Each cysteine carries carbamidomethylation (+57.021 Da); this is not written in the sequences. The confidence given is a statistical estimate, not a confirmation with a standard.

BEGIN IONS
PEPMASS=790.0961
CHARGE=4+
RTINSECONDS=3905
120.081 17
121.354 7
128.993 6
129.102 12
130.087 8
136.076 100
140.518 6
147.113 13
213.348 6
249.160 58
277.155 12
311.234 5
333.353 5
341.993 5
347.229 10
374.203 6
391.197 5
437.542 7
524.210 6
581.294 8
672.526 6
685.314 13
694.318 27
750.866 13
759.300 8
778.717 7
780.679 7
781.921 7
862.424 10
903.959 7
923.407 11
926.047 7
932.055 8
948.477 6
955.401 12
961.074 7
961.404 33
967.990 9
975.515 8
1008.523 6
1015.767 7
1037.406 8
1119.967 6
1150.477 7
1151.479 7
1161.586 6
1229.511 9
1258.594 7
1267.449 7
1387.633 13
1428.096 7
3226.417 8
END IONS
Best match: LYAQSHGYDDYDDNLED[-18.0106]GEIDERDSLK
Assignment confidence: 0.35
Alternatives: none of these (confidence 0.65)
Observed mass: 3156.355 Da
Ions assigned:
129.102	y1-H2O
130.087	y1-NH3
136.076	immonium Y
147.113	y1
249.160	a2
277.155	b2
347.229	y3
374.203	y6(2+)
581.294	y10(2+)
685.314	y12-H2O(2+)
694.318	y12(2+)
750.866	y13(2+)
862.424	y7
961.074	y25(3+)
975.515	y8
1150.477	b10
1151.479	b10 isotope
1161.586	y10
1229.511	y21(2+)
1258.594	y11
1387.633	y12

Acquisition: Proteolysis was carried out with trypsin. Peptides were fragmented with HCD and the spectra were recorded on Orbitrap Exploris 480.